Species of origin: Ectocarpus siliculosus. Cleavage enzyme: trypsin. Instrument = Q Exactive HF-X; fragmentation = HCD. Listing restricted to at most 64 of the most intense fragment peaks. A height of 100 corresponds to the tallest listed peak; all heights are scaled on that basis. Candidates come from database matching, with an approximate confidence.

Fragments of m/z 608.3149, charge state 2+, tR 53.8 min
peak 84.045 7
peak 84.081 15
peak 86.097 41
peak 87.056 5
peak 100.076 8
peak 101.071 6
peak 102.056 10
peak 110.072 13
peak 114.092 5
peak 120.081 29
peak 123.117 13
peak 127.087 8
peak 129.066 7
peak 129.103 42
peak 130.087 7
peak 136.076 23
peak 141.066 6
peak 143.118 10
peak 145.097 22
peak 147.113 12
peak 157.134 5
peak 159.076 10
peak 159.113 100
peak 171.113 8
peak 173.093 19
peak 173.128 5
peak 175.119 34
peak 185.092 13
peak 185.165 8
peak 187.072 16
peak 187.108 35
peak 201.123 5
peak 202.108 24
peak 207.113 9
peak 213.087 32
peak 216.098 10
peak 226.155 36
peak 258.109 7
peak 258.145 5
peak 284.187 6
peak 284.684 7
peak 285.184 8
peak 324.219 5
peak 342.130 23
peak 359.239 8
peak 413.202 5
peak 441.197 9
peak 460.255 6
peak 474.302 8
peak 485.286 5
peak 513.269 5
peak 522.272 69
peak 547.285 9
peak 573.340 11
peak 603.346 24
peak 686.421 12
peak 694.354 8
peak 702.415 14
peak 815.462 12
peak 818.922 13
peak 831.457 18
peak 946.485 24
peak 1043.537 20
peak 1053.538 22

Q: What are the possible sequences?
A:
- ATPDEVESLVR (confident)

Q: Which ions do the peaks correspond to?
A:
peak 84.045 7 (imm(E-18))
peak 84.081 15 (unknown)
peak 86.097 41 (imm(L/I))
peak 87.056 5 (unknown)
peak 100.076 8 (unknown)
peak 101.071 6 (unknown)
peak 102.056 10 (imm(E))
peak 110.072 13 (unknown)
peak 114.092 5 (unknown)
peak 120.081 29 (unknown)
peak 123.117 13 (unknown)
peak 127.087 8 (unknown)
peak 129.066 7 (unknown)
peak 129.103 42 (unknown)
peak 130.087 7 (unknown)
peak 136.076 23 (unknown)
peak 141.066 6 (unknown)
peak 143.118 10 (unknown)
peak 145.097 22 (a2)
peak 147.113 12 (unknown)
peak 157.134 5 (unknown)
peak 159.076 10 (unknown)
peak 159.113 100 (unknown)
peak 171.113 8 (unknown)
peak 173.093 19 (b2)
peak 173.128 5 (unknown)
peak 175.119 34 (y1)
peak 185.092 13 (unknown)
peak 185.165 8 (unknown)
peak 187.072 16 (unknown)
peak 187.108 35 (unknown)
peak 201.123 5 (unknown)
peak 202.108 24 (unknown)
peak 207.113 9 (unknown)
peak 213.087 32 (unknown)
peak 216.098 10 (unknown)
peak 226.155 36 (unknown)
peak 258.109 7 (unknown)
peak 258.145 5 (unknown)
peak 284.187 6 (unknown)
peak 284.684 7 (unknown)
peak 285.184 8 (unknown)
peak 324.219 5 (unknown)
peak 342.130 23 (internal PDE)
peak 359.239 8 (unknown)
peak 413.202 5 (unknown)
peak 441.197 9 (internal PDEV)
peak 460.255 6 (unknown)
peak 474.302 8 (y4)
peak 485.286 5 (unknown)
peak 513.269 5 (y9-18^2)
peak 522.272 69 (y9^2)
peak 547.285 9 (unknown)
peak 573.340 11 (unknown)
peak 603.346 24 (y5)
peak 686.421 12 (unknown)
peak 694.354 8 (unknown)
peak 702.415 14 (y6)
peak 815.462 12 (unknown)
peak 818.922 13 (unknown)
peak 831.457 18 (y7)
peak 946.485 24 (y8)
peak 1043.537 20 (y9)
peak 1053.538 22 (unknown)

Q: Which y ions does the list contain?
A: y1, y4, y5, y6, y7, y8 and y9.

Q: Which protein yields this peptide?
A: ATP synthase: assembly factor for F1 component (atp10, D7G2P9), residues 333 to 343.

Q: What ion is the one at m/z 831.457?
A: Ion: y7. m/z: 831.457. Corresponds to the last 7 residues (EVESLVR), charge 1+.